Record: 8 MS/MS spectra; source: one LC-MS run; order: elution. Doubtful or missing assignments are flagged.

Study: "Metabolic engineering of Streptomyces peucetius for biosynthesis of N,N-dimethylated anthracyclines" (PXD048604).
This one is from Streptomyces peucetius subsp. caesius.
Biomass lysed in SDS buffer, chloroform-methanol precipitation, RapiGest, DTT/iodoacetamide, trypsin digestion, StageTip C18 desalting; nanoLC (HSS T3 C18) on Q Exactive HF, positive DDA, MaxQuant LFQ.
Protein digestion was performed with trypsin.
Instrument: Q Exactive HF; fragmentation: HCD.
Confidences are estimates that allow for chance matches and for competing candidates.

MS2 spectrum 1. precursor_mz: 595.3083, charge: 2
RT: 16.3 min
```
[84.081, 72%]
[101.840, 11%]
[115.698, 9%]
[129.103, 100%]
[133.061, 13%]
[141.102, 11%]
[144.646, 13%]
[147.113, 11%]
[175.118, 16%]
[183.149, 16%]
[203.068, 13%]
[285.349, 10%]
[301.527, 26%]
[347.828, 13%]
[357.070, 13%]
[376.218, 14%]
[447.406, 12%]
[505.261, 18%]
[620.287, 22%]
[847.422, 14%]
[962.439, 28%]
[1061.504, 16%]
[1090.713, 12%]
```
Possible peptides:
1) KVDVQN[Deamidated]EAGTK	0.98
Elemental formula: C49H84N14O20
Precursor error: +2.9 ppm
Fragment matches:
  147.113 y1
  376.218 y4
  505.261 y5
  620.287 y6
  962.439 y9
  1061.504 y10
  129.103 y1-H2O
  84.081 imm(K-NH3)

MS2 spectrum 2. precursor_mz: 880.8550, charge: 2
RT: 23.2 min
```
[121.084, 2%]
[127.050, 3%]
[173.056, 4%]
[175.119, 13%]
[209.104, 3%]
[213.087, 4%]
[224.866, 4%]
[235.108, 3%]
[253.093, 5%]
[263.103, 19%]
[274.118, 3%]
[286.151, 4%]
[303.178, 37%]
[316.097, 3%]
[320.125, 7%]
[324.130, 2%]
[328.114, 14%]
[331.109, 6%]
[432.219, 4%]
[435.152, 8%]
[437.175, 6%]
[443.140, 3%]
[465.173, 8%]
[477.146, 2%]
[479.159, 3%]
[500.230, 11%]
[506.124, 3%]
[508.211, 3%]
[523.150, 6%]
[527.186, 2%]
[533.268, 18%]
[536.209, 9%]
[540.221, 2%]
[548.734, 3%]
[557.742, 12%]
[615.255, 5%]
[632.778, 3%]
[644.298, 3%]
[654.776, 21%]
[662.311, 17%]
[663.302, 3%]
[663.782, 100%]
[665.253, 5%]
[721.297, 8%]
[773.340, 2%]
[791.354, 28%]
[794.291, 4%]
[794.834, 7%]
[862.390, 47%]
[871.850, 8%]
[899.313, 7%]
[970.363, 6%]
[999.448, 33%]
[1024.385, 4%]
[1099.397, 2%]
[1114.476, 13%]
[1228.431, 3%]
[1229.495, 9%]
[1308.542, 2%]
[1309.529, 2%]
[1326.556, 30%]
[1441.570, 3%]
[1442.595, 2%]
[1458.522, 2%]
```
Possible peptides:
1) GDFDPDDHAEETEQR	0.99
Elemental formula: C71H101N21O32
Precursor error: +1.9 ppm
Cleavage: one end was not made by the enzyme
Fragment matches:
  175.119 y1
  303.178 y2
  432.219 y3
  533.268 y4
  662.311 y5
  791.354 y6
  862.390 y7
  999.448 y8
  500.230 y8^2+
  1114.476 y9
  557.742 y9^2+
  1229.495 y10
  615.255 y10^2+
  1326.556 y11
  663.782 y11^2+
  721.297 y12^2+
  794.834 y13^2+
  173.056 b2
  320.125 b3
  435.152 b4
  899.313 b8
  970.363 b9
  1099.397 b10
  1228.431 b11
  665.253 b12^2+
  1458.522 b13
  286.151 y2-NH3
  644.298 y5-H2O
  773.340 y6-H2O
  548.734 y9-H2O^2+
  1308.542 y11-H2O
  1309.529 y11-NH3
  654.776 y11-H2O^2+
  871.850 parent-H2O^2+
  209.104 internal HA
  213.087 internal DP
  235.108 internal DF-CO
  253.093 internal DH
  263.103 internal DF
  324.130 internal DHA
  328.114 internal DPD
  443.140 internal DPDD
  465.173 internal PDDH
  536.209 internal PDDHA

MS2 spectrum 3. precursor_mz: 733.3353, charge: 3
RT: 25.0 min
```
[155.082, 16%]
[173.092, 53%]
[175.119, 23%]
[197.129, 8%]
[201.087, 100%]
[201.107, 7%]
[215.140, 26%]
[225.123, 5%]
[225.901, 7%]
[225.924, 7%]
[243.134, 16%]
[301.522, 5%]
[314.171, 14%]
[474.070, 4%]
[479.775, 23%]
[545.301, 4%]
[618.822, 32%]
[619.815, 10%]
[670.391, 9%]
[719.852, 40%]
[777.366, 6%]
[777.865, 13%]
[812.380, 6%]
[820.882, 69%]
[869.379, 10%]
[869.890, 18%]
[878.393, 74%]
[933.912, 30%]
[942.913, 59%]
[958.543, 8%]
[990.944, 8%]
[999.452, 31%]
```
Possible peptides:
1) AEIEN[Deamidated]SDSDYDREKLQER	0.99
Elemental formula: C89H140N26O39
Precursor error: +3.2 ppm
Protein: Chaperonin GroEL (groL, A0ABY6I7C9)
Location: 349-366
Fragment matches:
  175.119 y1
  545.301 y4
  958.543 y7
  479.775 y7^2+
  618.822 y9^2+
  719.852 y11^2+
  777.366 y12^2+
  820.882 y13^2+
  878.393 y14^2+
  942.913 y15^2+
  999.452 y16^2+
  201.087 b2
  314.171 b3
  869.379 y14-H2O^2+
  933.912 y15-H2O^2+
  990.944 y16-NH3^2+
  173.092 a2
  215.140 internal EI-CO
  225.123 internal EI-H2O
  243.134 internal EI

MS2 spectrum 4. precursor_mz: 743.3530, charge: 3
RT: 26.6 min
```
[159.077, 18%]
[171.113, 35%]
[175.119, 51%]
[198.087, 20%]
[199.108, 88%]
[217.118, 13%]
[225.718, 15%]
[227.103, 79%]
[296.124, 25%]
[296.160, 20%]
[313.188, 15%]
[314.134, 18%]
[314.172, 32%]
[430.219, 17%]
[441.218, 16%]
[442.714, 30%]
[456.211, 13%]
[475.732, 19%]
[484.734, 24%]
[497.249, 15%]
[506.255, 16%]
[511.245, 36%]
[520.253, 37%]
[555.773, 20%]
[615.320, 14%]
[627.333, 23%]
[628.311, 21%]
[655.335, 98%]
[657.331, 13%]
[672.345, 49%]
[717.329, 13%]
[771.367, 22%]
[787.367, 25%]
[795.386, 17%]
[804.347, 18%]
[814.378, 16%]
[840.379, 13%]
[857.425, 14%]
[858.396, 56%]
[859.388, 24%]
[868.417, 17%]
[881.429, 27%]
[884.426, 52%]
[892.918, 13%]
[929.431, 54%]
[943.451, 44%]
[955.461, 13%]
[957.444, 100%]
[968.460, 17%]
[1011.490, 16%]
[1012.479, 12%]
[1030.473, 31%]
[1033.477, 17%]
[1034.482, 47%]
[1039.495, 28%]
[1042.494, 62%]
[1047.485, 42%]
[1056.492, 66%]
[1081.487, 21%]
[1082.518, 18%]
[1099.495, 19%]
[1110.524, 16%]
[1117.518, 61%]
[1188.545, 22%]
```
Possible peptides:
1) LC[Carbamidomethyl]RGPAPESAASTASDRGEPTP with an M+1 precursor	0.99
Elemental formula: C90H147N29O35S
Fragment matches:
  217.118 y2
  314.172 y3
  771.367 y7
  858.396 y8
  929.431 y9
  1030.473 y10
  1117.518 y11
  1188.545 y12
  430.219 b3
  655.335 b6
  881.429 b8
  441.218 b8^2+
  968.460 b9
  484.734 b9^2+
  1039.495 b10
  520.253 b10^2+
  1110.524 b11
  555.773 b11^2+
  892.918 b18^2+
  957.444 b19^2+
  1056.492 b21^2+
  199.108 y2-H2O
  296.160 y3-H2O
  840.379 y8-H2O
  456.211 y9-H2O^2+
  1012.479 y10-H2O
  1099.495 y11-H2O
  475.732 b9-H2O^2+
  511.245 b10-H2O^2+
  1047.485 b21-H2O^2+
  159.077 internal SA
  227.103 internal PE
  296.124 internal PES-H2O
  314.134 internal PES

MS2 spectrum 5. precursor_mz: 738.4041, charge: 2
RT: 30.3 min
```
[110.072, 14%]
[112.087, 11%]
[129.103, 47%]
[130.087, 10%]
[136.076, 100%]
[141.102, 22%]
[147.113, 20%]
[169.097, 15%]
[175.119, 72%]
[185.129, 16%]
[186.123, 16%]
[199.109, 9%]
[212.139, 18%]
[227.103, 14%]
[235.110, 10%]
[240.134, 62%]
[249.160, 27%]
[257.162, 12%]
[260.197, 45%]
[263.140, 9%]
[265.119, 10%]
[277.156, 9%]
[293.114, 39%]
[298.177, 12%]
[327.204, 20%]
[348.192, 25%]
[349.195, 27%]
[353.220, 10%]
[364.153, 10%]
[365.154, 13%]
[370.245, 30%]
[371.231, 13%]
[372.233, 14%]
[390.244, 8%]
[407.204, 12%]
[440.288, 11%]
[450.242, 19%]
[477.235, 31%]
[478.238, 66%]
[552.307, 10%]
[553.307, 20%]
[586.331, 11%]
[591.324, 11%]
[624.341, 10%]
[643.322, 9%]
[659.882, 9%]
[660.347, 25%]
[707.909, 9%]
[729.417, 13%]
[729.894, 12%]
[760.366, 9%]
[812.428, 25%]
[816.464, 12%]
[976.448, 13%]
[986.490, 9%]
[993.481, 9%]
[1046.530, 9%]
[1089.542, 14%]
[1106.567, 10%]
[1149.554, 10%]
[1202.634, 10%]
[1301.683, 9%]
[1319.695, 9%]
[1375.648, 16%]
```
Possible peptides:
1) [Carbamidomethyl]-AKIIAFDEEARR	0.20
2) AK[Carbamidomethyl]IIAFDEEARR	0.15
The peaks do not settle the modification site.
Fragment matches for the first candidate:
  175.119 y1
  660.347 y5
  993.481 y8
  1106.567 y9
  257.162 b2
  370.245 b3
  816.464 b7
  1301.683 b11
  643.322 y5-NH3
  976.448 y8-NH3
  1089.542 y9-NH3
  1202.634 y10-NH3
  240.134 b2-NH3
  353.220 b3-NH3
  729.894 parent-NH3^2+
  112.087 imm(R-NH3)

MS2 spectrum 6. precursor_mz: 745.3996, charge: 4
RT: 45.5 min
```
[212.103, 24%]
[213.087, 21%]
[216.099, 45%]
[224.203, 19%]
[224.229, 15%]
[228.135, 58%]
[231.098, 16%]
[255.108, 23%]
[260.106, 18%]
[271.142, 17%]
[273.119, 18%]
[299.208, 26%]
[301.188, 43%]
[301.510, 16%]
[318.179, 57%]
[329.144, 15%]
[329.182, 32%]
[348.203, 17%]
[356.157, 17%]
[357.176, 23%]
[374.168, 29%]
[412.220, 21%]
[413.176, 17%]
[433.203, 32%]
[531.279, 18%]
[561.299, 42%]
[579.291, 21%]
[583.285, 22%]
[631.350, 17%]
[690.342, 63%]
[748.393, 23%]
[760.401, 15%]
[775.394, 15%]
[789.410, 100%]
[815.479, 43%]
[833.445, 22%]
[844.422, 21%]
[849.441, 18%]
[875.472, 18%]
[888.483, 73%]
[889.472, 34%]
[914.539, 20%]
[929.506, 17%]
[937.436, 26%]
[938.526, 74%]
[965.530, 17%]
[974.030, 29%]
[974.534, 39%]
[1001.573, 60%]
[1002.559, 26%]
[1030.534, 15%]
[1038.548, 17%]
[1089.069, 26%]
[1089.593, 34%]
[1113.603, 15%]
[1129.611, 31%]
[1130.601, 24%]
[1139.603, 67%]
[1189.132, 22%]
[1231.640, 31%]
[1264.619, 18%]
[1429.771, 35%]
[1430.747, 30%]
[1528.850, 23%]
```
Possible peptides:
1) GSQTGGIVTTEAPIHVSNVQLVVEKDGNK with an M+1 precursor	0.99
Elemental formula: C127H213N37O45
Fragment matches:
  318.179 y3
  433.203 y4
  561.299 y5
  690.342 y6
  789.410 y7
  888.483 y8
  1001.573 y9
  1129.611 y10
  1429.771 y13
  1528.850 y14
  833.445 y15^2+
  938.526 y17^2+
  974.030 y18^2+
  1038.548 y19^2+
  1089.069 y20^2+
  1139.603 y21^2+
  1189.132 y22^2+
  273.119 b3
  374.168 b4
  929.506 y17-H2O^2+
  965.530 y18-NH3^2+
  1130.601 y21-H2O^2+
  255.108 b3-H2O
  356.157 b4-H2O
  413.176 b5-H2O
  583.285 b7-H2O
  213.087 internal TE-H2O
  216.099 internal SQ
  228.135 internal VQ
  231.098 internal TE
  329.182 internal TGGI
  348.203 internal PIH
  974.534 y18^2+ 13C

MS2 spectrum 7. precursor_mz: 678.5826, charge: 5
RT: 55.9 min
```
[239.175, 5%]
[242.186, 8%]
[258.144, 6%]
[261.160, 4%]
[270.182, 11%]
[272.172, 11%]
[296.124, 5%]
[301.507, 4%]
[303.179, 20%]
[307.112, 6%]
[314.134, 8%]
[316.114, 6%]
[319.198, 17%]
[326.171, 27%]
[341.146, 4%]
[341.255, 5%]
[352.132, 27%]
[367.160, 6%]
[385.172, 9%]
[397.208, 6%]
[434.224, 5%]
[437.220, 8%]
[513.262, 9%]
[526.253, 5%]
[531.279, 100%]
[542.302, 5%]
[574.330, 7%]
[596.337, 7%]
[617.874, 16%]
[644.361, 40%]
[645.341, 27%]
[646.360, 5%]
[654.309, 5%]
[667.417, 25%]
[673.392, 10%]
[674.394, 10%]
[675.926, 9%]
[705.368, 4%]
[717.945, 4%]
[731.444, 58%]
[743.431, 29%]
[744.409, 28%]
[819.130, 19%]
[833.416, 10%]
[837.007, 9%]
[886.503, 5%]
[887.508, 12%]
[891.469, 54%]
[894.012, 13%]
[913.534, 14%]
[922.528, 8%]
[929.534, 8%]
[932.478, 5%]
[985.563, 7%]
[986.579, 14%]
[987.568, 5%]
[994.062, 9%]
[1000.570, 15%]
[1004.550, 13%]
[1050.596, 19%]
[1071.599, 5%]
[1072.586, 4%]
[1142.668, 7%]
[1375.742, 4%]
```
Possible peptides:
1) VAIKPLEDRIVVQPLDAEQTTASGLVIPDTAK with an M+1 precursor	0.90
Elemental formula: C150H255N39O49
Protein: Co-chaperonin GroES (groES, A0ABY6IA13)
Location: 8-39
Fragment matches:
  319.198 y3
  434.224 y4
  531.279 y5
  644.361 y6
  743.431 y7
  913.534 y9
  1000.570 y10
  1071.599 y11
  617.874 b11^2+
  667.417 b12^2+
  731.444 b13^2+
  894.012 b16^2+
  929.534 b17^2+
  994.062 b18^2+
  985.563 b28^3+
  513.262 y5-H2O
  242.186 internal IK
  258.144 internal SGL
  270.182 internal GLV
  296.124 internal PDT-H2O
  314.134 internal PDT
  316.114 internal DAE
  326.171 internal PLD
  385.172 internal PDTA
  397.208 internal PLDA
  526.253 internal PLDAE
  654.309 internal PLDAEQ

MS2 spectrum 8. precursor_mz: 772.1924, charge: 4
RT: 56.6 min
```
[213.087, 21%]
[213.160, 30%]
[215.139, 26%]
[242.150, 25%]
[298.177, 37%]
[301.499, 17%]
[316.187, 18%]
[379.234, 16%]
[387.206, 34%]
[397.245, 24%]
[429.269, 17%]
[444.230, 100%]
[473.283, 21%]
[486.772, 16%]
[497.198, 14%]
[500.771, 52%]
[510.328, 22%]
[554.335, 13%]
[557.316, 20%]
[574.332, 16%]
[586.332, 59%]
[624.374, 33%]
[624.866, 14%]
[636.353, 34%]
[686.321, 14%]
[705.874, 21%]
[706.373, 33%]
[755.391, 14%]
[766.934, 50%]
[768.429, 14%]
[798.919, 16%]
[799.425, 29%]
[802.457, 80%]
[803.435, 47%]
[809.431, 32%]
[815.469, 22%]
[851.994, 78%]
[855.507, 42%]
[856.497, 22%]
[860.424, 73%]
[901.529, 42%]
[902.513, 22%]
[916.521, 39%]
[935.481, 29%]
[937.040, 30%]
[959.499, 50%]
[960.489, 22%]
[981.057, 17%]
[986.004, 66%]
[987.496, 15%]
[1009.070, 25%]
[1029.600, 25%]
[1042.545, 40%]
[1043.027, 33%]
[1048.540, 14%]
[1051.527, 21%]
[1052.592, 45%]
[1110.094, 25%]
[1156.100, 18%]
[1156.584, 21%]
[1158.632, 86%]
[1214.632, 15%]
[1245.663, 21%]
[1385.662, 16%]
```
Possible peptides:
1) VLTTLLQPDSGSAVVAGIDVLKHPNEVRR with an M+1 precursor	0.90
Elemental formula: C135H230N40O42
Protein: ATP-binding cassette domain-containing protein (OGH68_23205, A0ABY6IB39)
Location: 49-77
Fragment matches:
  624.374 y10^2+
  766.934 y13^2+
  802.457 y14^2+
  851.994 y15^2+
  901.529 y16^2+
  937.040 y17^2+
  1009.070 y19^2+
  1052.592 y20^2+
  1110.094 y21^2+
  1158.632 y22^2+
  213.160 b2
  397.245 b4-H2O
  510.328 b5-H2O
  242.150 internal AGI
  298.177 internal LTT-H2O
  316.187 internal LTT
  429.269 internal LTTL